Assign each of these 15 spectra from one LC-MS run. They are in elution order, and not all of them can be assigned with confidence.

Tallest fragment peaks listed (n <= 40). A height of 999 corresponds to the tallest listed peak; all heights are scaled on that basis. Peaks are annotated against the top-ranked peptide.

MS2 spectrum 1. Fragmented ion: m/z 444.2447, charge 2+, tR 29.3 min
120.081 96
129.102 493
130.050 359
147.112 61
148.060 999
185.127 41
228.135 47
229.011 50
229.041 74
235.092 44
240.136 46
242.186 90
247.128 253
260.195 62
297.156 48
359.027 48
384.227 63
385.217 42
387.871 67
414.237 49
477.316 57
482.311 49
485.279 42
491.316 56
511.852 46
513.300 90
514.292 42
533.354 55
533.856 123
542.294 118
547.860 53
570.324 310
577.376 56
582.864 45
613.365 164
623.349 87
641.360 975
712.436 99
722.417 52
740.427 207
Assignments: 148.06 is y_1, 247.13 is y_2, 414.24 is b_4, 513.30 is b_5, 570.32 is b_6, 641.36 is b_7, 740.43 is b_8, 130.05 is y_1-H2O, 240.14 is b_2-H2O, 297.16 is b_3-H2O, 623.35 is b_7-H2O, 722.42 is b_8-H2O, 613.37 is a_7, 712.44 is a_8, 228.14 is int. VGA
Best hit: KEGVVGAVE
Match probability: 0.98
Modifications: none
Chemical formula: C38H66N10O14
Monoisotopic mass: 886.4760 Da

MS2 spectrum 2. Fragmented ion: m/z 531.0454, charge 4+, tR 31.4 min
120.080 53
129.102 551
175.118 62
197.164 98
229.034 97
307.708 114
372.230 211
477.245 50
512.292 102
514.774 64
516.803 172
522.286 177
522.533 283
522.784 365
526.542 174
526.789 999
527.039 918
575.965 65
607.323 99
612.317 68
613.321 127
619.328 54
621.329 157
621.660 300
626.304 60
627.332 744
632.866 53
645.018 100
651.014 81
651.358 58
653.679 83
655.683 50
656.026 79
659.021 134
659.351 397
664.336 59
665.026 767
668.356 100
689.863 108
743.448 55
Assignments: 175.12 is y_1, 307.71 is y_5++, 743.45 is y_6, 372.23 is y_6++, 632.87 is y_10++, 512.29 is y_12+++, 627.33 is y_15+++, 665.03 is y_16+++, 689.86 is b_11++, 526.54 is p-H2O++++, 526.79 is p-NH3++++, 527.04 is p-NH3++++ M+1
Best hit: KLSEENRHLRDEGLRLR
Match probability: 0.90
Modifications: none
Chemical formula: C88H153N33O28
Monoisotopic mass: 2120.1563 Da

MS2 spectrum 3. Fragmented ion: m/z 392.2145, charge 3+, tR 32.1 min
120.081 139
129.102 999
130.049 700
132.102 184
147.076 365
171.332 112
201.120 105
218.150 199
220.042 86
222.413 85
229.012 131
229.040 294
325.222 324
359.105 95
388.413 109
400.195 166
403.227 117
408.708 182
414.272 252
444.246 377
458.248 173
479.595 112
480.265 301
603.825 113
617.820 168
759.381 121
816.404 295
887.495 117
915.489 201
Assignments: 147.08 is y_1, 480.27 is y_8++, 816.40 is b_7, 408.71 is b_7++, 915.49 is b_8, 458.25 is b_8++, 130.05 is y_1-NH3, 400.20 is b_7-NH3++, 887.50 is a_8, 444.25 is int. SLKD
Best hit: KSLKDEDVLQ
Match probability: 0.90
Modifications: none
Chemical formula: C50H87N13O19
Monoisotopic mass: 1173.6241 Da

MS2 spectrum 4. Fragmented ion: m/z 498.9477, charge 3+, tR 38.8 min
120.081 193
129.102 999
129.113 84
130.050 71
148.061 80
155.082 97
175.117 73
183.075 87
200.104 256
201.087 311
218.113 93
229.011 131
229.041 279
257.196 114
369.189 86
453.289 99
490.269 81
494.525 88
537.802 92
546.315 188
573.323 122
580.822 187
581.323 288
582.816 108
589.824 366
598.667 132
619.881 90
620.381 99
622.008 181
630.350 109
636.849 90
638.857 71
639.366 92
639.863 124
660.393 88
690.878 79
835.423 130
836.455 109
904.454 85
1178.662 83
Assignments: 218.11 is y_2, 257.20 is b_2, 129.10 is b_2++, 453.29 is b_8++, 546.32 is b_10++, 1178.66 is b_11, 589.82 is b_11++, 639.37 is b_12++, 200.10 is y_2-H2O, 201.09 is y_2-NH3, 537.80 is b_10-NH3++, 580.82 is b_11-H2O++, 581.32 is b_11-NH3++, 630.35 is b_12-H2O++, 639.86 is b_12++ M+1
Best hit: KKPPLLNNADSVQA
Match probability: 0.90
Modifications: none
Chemical formula: C65H111N19O21
Monoisotopic mass: 1493.8202 Da

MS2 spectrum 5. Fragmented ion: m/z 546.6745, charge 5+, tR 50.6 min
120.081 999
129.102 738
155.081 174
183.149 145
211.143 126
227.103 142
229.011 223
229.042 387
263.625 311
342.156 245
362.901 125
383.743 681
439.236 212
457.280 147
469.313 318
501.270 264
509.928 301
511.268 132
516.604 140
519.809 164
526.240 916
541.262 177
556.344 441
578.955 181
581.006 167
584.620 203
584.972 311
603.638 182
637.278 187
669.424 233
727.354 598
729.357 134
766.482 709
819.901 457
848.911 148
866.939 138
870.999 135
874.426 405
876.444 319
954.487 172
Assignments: 342.16 is y_2, 526.24 is y_4, 263.63 is y_4++, 819.90 is b_14++, 876.44 is b_15++, 954.49 is b_17++, 637.28 is y_5-NH3, 120.08 is b_2-H2O++
Best hit: KQVEVTVHKGDEC[Carbamidomethyl]QLVGPAQPSHW
Match probability: 0.60

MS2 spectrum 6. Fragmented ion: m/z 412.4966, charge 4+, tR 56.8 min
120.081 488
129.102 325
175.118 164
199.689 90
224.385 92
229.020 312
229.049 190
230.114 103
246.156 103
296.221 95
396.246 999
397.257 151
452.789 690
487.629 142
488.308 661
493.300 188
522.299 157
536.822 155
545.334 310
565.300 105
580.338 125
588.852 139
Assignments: 175.12 is y_1, 246.16 is y_2, 522.30 is y_4, 396.25 is y_6++, 452.79 is y_7++, 488.31 is y_8++, 545.33 is y_9++, 588.85 is y_10++, 536.82 is y_9-NH3++, 580.34 is y_10-NH3++, 230.11 is int. TQ
Best hit: KITQSNAILRYIAR
Match probability: 0.99
Modifications: none
Chemical formula: C73H127N23O20
Monoisotopic mass: 1645.9628 Da

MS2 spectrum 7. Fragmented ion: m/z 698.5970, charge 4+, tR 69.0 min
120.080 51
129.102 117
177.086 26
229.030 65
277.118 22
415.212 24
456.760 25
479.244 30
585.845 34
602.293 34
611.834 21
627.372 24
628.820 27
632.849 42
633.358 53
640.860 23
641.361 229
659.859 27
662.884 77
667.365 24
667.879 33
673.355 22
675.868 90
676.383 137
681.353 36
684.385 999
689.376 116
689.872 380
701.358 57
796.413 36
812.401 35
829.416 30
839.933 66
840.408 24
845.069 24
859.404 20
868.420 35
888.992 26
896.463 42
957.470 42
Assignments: 177.09 is y_2, 868.42 is y_19++, 602.29 is b_5, 701.36 is b_6, 829.42 is b_7, 415.21 is b_7++, 957.47 is b_8, 479.24 is b_8++, 859.40 is y_9-NH3, 812.40 is b_7-NH3
Best hit: KASEWVQQVSGLMDGKGGGKDVSAQATG
Match probability: 0.60

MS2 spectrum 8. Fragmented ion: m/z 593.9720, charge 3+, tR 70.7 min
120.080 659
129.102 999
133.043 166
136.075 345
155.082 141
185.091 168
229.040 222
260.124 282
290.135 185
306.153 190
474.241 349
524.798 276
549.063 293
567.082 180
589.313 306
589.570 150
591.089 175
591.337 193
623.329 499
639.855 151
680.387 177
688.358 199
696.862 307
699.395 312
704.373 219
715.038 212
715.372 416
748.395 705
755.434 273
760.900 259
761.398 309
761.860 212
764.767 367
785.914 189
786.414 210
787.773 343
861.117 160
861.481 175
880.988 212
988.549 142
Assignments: 260.12 is y_3, 988.55 is b_8, 623.33 is b_10++, 696.86 is b_11++, 760.90 is b_13++, 688.36 is b_11-NH3++, 120.08 is Imm-F, 761.40 is b_13++ M+1
Best hit: KRELFSNLQEFAGPSG
Match probability: 0.90
Modifications: none
Chemical formula: C79H122N22O25
Monoisotopic mass: 1778.8951 Da

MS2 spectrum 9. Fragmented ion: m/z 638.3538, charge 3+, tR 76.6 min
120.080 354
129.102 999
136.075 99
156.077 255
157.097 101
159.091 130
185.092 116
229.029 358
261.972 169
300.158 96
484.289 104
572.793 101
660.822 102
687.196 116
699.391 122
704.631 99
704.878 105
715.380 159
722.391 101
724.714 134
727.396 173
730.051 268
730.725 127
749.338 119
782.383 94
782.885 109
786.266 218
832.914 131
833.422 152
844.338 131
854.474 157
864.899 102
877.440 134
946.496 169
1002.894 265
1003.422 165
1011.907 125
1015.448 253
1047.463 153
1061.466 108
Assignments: 156.08 is y_1, 484.29 is y_4, 854.47 is y_7, 946.50 is b_8, 715.38 is b_12++, 120.08 is Imm-F
Best hit: KISFLENNLEQLTKVH
Match probability: 0.90
Modifications: none
Chemical formula: C86H141N23O26
Monoisotopic mass: 1912.0418 Da

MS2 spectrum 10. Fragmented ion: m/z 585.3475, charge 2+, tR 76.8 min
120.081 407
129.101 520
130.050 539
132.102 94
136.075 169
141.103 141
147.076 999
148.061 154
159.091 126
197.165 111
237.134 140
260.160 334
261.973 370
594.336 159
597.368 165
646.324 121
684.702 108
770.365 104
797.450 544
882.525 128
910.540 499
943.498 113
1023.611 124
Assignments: 147.08 is y_1, 260.16 is y_2, 597.37 is b_5, 797.45 is b_7, 910.54 is b_8, 1023.61 is b_9, 130.05 is y_1-NH3
Best hit: KIQNLEALLQ
Match probability: 0.90
Modifications: none
Chemical formula: C52H92N14O16
Monoisotopic mass: 1168.6816 Da

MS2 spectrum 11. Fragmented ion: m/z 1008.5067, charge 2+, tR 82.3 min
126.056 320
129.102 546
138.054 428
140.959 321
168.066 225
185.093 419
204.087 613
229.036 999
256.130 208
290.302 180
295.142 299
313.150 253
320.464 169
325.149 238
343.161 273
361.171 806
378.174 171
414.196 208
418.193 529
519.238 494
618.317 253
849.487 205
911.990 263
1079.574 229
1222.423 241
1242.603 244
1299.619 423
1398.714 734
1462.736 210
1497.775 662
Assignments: 361.17 is y_4, 418.19 is y_5, 519.24 is y_6, 618.32 is y_7, 1242.60 is b_11, 1299.62 is b_12, 1398.71 is b_13, 1497.78 is b_14, 343.16 is y_4-H2O, 256.13 is int. TGP, 313.15 is int. GPSA
Best hit: KATAPVSFNYYGVVTGPSAS
Match probability: 0.90
Modifications: none
Chemical formula: C92H138N22O29
Monoisotopic mass: 2015.0000 Da

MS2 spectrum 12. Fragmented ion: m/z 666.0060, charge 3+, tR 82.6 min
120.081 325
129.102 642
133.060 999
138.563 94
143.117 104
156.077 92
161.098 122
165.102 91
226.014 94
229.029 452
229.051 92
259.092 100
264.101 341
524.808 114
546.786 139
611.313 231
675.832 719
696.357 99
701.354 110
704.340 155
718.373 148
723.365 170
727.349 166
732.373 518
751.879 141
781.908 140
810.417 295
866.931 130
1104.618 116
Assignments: 133.06 is y_1, 264.10 is y_2, 546.79 is b_9++, 611.31 is b_10++, 675.83 is b_11++, 732.37 is b_12++, 781.91 is b_13++, 810.42 is b_14++, 723.37 is b_12-H2O++, 259.09 is int. EE, 120.08 is Imm-F
Best hit: KFRSETITEEELVGLMN
Match probability: 0.99
Modifications: none
Chemical formula: C86H142N22O30S
Monoisotopic mass: 1994.9983 Da

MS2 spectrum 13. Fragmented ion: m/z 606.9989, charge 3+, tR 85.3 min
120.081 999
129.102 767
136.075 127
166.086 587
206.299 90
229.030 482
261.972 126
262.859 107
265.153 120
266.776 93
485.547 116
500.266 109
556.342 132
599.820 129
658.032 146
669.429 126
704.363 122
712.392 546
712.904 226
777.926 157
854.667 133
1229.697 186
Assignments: 166.09 is y_1, 265.15 is y_2, 704.36 is y_14++, 556.34 is b_6, 669.43 is b_7, 1229.70 is b_13, 712.39 is b_15++, 777.93 is b_16++, 120.08 is Imm-F
Best hit: KILGSGISSSSVLHGMVF
Match probability: 0.90
Modifications: none
Chemical formula: C81H135N21O24S
Monoisotopic mass: 1817.9710 Da

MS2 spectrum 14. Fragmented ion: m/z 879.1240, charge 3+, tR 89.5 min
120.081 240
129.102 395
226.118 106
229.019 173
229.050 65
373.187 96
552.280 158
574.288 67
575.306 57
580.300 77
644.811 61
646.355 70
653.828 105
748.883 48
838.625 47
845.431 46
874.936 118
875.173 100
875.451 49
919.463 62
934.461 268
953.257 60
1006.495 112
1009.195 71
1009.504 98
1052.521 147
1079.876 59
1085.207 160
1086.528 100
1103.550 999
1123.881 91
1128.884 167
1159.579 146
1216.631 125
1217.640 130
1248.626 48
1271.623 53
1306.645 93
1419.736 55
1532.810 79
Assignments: 575.31 is y_5, 646.36 is y_6, 919.46 is y_8, 1006.50 is y_9, 1103.55 is y_10, 552.28 is y_10++, 1216.63 is y_11, 934.46 is b_9, 1159.58 is b_11, 580.30 is b_11++, 1306.65 is b_12, 653.83 is b_12++, 1419.74 is b_13, 1532.81 is b_14, 1086.53 is y_10-NH3, 644.81 is b_12-H2O++, 226.12 is int. PQ, 373.19 is int. PQF, 120.08 is Imm-F, 1217.64 is y_11 M+1
Best hit: KLGYAGNTEPQFIIPSC[Carbamidomethyl]IAIRESA
Match probability: 0.90
Modifications: carbamidomethylation on C17
Chemical formula: C117H187N31O36S
Monoisotopic mass: 2634.3476 Da

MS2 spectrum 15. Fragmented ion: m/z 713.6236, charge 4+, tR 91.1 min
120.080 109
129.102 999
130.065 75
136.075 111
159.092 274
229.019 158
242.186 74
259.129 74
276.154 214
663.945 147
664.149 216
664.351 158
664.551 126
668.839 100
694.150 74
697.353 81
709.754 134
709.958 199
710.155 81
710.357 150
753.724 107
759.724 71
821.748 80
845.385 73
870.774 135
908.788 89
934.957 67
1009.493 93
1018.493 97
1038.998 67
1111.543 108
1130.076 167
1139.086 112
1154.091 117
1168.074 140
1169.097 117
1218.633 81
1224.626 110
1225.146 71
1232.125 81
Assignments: 276.15 is y_2, 1018.49 is y_16++, 1168.07 is y_19++, 870.77 is y_22+++, 242.19 is b_2, 1139.09 is b_20++, 759.72 is b_20+++, 1232.13 is b_21++, 821.75 is b_21+++, 259.13 is y_2-NH3, 1009.49 is y_16-H2O++, 1130.08 is b_20-H2O++, 120.08 is Imm-F, 159.09 is Imm-W
Best hit: KLFGAAEVQRFNRDVDETISWIKE
Match probability: 0.90
Modifications: none
Chemical formula: C128H199N35O39
Monoisotopic mass: 2850.4664 Da

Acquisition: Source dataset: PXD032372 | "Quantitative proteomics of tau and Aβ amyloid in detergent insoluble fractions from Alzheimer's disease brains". The material is from Homo sapiens. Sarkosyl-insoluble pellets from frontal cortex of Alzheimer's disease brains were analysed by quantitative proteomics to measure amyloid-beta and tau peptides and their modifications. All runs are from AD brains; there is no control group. Experimental condition: material: frontal cortex; clinical group: Alzheimer's disease. Digestion of the proteins employed Lys-N. Peptides were fragmented with HCD and the spectra were recorded on Orbitrap Eclipse.